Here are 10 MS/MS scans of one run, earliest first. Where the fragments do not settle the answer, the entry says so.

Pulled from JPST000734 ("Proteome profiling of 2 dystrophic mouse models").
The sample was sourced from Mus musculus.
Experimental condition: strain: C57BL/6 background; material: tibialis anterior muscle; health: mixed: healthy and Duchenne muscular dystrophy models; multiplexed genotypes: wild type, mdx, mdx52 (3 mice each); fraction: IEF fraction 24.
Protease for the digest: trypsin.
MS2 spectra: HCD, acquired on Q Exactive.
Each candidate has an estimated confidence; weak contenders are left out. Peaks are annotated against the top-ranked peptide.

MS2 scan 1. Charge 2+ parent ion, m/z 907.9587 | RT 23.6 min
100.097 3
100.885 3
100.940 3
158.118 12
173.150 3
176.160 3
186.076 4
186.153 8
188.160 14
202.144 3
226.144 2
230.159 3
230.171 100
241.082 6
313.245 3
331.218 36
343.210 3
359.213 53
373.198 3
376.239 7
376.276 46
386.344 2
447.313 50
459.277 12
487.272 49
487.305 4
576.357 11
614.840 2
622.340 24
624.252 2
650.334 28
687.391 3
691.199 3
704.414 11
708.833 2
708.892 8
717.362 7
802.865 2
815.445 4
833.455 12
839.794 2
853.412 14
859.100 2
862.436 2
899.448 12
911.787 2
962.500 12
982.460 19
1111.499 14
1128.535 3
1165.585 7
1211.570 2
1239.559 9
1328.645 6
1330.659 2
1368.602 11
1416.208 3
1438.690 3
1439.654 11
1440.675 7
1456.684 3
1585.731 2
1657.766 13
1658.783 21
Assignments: none
Ranked matches: not identified
Observed mass: 1813.903 Da

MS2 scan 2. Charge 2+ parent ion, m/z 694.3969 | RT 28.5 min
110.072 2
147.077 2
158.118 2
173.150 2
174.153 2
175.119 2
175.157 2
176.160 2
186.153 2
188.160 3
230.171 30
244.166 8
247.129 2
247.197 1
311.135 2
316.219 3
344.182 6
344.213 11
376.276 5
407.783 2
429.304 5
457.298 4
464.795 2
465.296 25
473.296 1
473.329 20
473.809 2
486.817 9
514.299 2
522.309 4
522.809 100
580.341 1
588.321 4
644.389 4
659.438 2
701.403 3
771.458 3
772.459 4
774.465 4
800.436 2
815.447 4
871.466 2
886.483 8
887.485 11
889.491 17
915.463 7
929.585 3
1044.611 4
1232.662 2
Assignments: 376.276 y1; 473.329 y2; 344.213 b1; 457.298 b2; 800.436 b4; 915.463 b5; 316.219 a1; 429.304 a2; 230.171 whole tag
Ranked matches:
- [TMT6plex]-NIK[Succinyl]DDPK[TMT6plex] (highly likely, 90%)
Theoretical neutral mass: 1386.7760 Da | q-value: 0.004 | Observed mass: 1386.779 Da

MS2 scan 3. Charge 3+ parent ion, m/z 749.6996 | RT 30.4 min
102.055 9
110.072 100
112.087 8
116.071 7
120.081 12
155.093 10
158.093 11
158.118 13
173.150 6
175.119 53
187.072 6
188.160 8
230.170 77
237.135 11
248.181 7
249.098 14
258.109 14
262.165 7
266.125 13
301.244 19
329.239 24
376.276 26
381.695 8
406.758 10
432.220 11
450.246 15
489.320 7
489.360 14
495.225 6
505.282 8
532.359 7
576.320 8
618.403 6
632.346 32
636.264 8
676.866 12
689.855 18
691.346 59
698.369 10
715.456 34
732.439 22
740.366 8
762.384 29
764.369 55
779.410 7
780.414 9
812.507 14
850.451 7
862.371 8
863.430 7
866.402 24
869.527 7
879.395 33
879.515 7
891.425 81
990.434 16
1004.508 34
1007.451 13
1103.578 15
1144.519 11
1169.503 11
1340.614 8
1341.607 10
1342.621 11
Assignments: 175.119 y1; 450.246 y3; 764.369 y6; 879.395 y7; 1007.451 y8; 1144.519 y9; 505.282 b3; 576.320 b4; 691.346 b5; 762.384 b6; 891.425 b7; 1004.508 b8; 1103.578 b9; 158.093 y1-NH3; 862.371 y7-NH3; 990.434 y8-NH3; 495.225 y8-H2O++; 863.430 a7; 187.072 int(AD); 237.135 int(VH); 258.109 int(QE); 266.125 int(HQ); 102.055 imm. E; 110.072 imm. H; 112.087 imm. R-NH3; 120.081 imm. F; 230.170 whole tag
Ranked matches:
- [TMT6plex]-SSTADAELVHQN[Deamidated]GQEFQR (almost certain, 99%)
Theoretical neutral mass: 2246.0766 Da | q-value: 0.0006 | Observed mass: 2246.077 Da

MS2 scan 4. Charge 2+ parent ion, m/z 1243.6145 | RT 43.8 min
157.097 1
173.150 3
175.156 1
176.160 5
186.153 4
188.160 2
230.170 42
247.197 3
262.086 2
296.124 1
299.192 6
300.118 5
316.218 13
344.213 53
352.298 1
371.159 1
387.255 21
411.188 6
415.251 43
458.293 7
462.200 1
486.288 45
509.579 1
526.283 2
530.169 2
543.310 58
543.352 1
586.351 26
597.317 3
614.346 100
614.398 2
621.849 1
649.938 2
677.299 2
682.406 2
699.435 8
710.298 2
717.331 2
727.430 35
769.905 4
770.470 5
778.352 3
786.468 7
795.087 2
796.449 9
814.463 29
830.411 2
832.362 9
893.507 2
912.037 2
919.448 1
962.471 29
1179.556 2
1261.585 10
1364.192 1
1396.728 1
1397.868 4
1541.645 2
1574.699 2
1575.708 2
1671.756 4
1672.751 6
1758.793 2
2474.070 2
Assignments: 1575.708 y14; 1672.751 y15; 344.213 b1; 415.251 b2; 486.288 b3; 543.310 b4; 614.346 b5; 727.430 b6; 814.463 b7; 526.283 b4-NH3; 597.317 b5-NH3; 796.449 b7-H2O; 893.507 b8-H2O; 316.218 a1; 387.255 a2; 458.293 a3; 586.351 a5; 699.435 a6; 786.468 a7; 262.086 int(TC[Carbamidomethyl]); 300.118 int(PSD); 371.159 int(PSDA); 411.188 int(PPSE); 230.170 whole tag
Ranked matches:
- [TMT6plex]-NAAGAISPPSEPSDAITC[Carbamidomethyl]RDDL (highly likely, 90%)
Theoretical neutral mass: 2485.1958 Da | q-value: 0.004 | Observed mass: 2485.214 Da

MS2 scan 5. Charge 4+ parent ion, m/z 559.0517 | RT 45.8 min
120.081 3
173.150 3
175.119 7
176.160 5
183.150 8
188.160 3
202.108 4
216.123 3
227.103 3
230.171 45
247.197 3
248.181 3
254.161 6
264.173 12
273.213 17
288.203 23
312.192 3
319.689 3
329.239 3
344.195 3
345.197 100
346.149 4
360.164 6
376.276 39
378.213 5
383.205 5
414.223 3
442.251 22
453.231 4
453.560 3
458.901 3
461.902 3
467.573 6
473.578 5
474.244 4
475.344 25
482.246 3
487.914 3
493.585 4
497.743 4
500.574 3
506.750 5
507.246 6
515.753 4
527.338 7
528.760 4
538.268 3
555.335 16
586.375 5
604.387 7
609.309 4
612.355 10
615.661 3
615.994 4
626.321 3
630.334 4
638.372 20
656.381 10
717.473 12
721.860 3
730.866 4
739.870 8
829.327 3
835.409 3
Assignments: 376.276 y1; 475.344 y2; 604.387 y3; 717.473 y4; 739.870 y10++; 493.585 y10+++; 630.334 y14+++; 345.197 b1; 442.251 b2; 555.335 b3; 656.381 b4; 586.375 y3-H2O; 730.866 y10-H2O++; 638.372 b4-H2O; 527.338 a3; 227.103 int(PE); 254.161 int(RP); 312.192 int(PIT); 383.205 int(PER); 230.171 whole tag
Ranked matches:
- [TMT6plex]-DPITVPERPEDLEVK[TMT6plex] with a calcium ion in place of two protons (+37.947 Da); the site is not settled (highly likely, 90%)
Observed mass: 2232.178 Da

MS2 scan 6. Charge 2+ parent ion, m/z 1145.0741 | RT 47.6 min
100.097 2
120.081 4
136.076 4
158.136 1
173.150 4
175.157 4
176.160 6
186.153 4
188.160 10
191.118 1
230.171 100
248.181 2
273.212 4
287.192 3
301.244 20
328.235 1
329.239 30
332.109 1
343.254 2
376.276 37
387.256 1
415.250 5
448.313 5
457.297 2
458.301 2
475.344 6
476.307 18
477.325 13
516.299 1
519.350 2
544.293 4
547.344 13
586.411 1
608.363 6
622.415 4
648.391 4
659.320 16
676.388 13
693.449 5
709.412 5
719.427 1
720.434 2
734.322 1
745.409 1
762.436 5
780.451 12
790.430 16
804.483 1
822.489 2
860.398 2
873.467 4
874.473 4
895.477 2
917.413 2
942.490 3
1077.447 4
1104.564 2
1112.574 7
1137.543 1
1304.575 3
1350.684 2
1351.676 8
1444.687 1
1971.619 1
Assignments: 376.276 y1; 475.344 y2; 622.415 y3; 693.449 y4; 822.489 y5; 287.192 b1; 415.250 b2; 544.293 b3; 659.320 b4; 860.398 b6; 917.413 b7; 1077.447 b8; 1304.575 b10; 804.483 y5-H2O; 387.256 a2; 516.299 a3; 332.109 int(EDS); 120.081 imm. F; 136.076 imm. Y; 230.171 whole tag
Ranked matches:
- [TMT6plex]-GQEDSNGC[Carbamidomethyl]INYEAFVK[TMT6plex] (highly likely, 90%)
Theoretical neutral mass: 2288.1149 Da | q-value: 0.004 | Observed mass: 2288.134 Da

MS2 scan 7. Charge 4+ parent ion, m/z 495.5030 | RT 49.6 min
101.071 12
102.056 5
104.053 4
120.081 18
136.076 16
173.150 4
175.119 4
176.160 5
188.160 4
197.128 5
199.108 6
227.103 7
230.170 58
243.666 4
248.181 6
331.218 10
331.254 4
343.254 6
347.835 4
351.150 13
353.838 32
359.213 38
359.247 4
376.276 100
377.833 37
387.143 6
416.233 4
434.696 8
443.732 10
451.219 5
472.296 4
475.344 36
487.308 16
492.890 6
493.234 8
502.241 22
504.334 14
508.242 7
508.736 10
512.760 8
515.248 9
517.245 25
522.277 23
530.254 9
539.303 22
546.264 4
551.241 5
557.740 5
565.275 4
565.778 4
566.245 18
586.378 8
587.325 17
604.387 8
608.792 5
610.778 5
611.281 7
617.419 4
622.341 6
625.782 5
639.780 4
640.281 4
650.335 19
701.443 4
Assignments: 376.276 y1; 475.344 y2; 604.387 y3; 701.443 y4; 565.275 y8++; 608.792 y9++; 359.213 b1; 522.277 b2; 650.335 b3; 359.247 y1-NH3; 586.378 y3-H2O; 331.218 a1; 622.341 a3; 101.071 imm. Q; 102.056 imm. E; 120.081 imm. F; 136.076 imm. Y; 230.170 whole tag; 565.778 y8++ iso1
Ranked matches:
- [TMT6plex]-EYQISAGDFPEVK[TMT6plex], carrying a calcium ion in place of two protons (+37.947 Da) at an undetermined site (highly likely, 90%)
Observed mass: 1977.983 Da

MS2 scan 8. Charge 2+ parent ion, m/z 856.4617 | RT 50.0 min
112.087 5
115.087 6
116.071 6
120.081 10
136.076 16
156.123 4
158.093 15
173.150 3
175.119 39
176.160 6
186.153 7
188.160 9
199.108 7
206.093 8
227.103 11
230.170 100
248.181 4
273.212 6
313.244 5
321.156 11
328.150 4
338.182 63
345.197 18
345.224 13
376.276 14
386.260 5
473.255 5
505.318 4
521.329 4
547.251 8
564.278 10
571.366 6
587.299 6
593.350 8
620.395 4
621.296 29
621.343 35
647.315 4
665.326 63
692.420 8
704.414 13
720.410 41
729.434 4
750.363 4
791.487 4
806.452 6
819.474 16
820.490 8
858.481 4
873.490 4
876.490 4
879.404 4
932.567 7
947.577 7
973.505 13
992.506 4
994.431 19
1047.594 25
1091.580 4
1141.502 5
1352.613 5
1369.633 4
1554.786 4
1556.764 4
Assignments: 175.119 y1; 338.182 y2; 564.278 y4; 665.326 y5; 992.506 y8; 1091.580 y9; 621.343 b2; 720.410 b3; 932.567 b5; 1047.594 b6; 158.093 y1-NH3; 321.156 y2-NH3; 547.251 y4-NH3; 647.315 y5-H2O; 593.350 a2; 692.420 a3; 199.108 int(TP); 227.103 int(PE); 328.150 int(TPE); 112.087 imm. R-NH3; 136.076 imm. Y; 230.170 whole tag
Ranked matches:
- [TMT6plex]-YK[Succinyl]VVLDTPEYR (highly likely, 90%)
Theoretical neutral mass: 1710.9031 Da | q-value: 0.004 | Observed mass: 1710.909 Da

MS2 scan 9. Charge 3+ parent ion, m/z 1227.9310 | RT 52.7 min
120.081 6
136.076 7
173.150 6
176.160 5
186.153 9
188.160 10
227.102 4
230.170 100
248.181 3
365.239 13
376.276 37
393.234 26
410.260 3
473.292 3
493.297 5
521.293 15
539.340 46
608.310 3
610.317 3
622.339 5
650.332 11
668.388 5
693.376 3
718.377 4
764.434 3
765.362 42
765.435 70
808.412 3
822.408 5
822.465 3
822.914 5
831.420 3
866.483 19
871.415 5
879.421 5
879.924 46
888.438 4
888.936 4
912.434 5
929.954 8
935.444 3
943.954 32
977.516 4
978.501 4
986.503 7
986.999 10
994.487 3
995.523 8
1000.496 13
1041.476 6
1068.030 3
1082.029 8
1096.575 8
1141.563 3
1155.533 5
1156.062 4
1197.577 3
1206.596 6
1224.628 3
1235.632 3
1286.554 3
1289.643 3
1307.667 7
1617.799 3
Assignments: 376.276 y1; 539.340 y2; 668.388 y3; 765.435 y4; 866.483 y5; 995.523 y6; 1096.575 y7; 1224.628 y8; 393.234 b1; 521.293 b2; 650.332 b3; 765.362 b4; 912.434 b5; 1041.476 b6; 1286.554 b8; 822.408 b9++; 879.924 b10++; 943.954 b11++; 1000.496 b12++; 1082.029 b13++; 977.516 y6-H2O; 978.501 y6-NH3; 1307.667 y9-CH4SO; 1617.799 y11-CH4SO; 888.936 y12-H2O++; 871.415 b10-NH3++; 935.444 b11-NH3++; 365.239 a1; 493.297 a2; 622.339 a3; 227.102 int(PE); 473.292 int(K[TMT6plex]D); 718.377 int(NMK[TMT6plex]D); 120.081 imm. F; 136.076 imm. Y; 230.170 whole tag; 822.914 b9++ iso1
Ranked matches:
- [TMT6plex]-YQEDFENMK[TMT6plex]DQIYFM[Oxidation]QTETPEYK[TMT6plex] picked at isotope +1 (almost certain, 99%)
Theoretical neutral mass: 3679.7671 Da | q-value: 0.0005 | Observed mass: 3680.771 Da (M+1 peak)

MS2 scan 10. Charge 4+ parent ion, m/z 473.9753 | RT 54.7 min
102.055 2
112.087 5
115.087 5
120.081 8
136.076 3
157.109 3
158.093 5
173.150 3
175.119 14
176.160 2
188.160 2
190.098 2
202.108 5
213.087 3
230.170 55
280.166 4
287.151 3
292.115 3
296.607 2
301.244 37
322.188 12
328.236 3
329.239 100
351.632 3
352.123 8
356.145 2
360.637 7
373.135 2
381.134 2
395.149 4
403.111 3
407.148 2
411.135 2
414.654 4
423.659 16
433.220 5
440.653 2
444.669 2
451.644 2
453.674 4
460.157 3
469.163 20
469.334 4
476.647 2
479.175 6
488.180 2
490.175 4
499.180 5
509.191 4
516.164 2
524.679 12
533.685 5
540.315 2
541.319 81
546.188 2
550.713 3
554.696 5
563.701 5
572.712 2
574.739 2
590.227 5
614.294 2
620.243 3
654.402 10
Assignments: 175.119 y1; 322.188 y2; 499.180 y7++; 563.701 y8++; 620.243 y9++; 329.239 b1; 541.319 b3; 654.402 b4; 157.109 y1-H2O; 158.093 y1-NH3; 490.175 y7-H2O++; 554.696 y8-H2O++; 301.244 a1; 213.087 int(PD); 102.055 imm. E; 112.087 imm. R-NH3; 120.081 imm. F; 136.076 imm. Y; 230.170 whole tag
Ranked matches:
- [TMT6plex]-VPDLLEGC[Carbamidomethyl]QYEFR with a calcium ion in place of two protons (+37.947 Da); the site is not settled (highly likely, 90%)
Observed mass: 1891.872 Da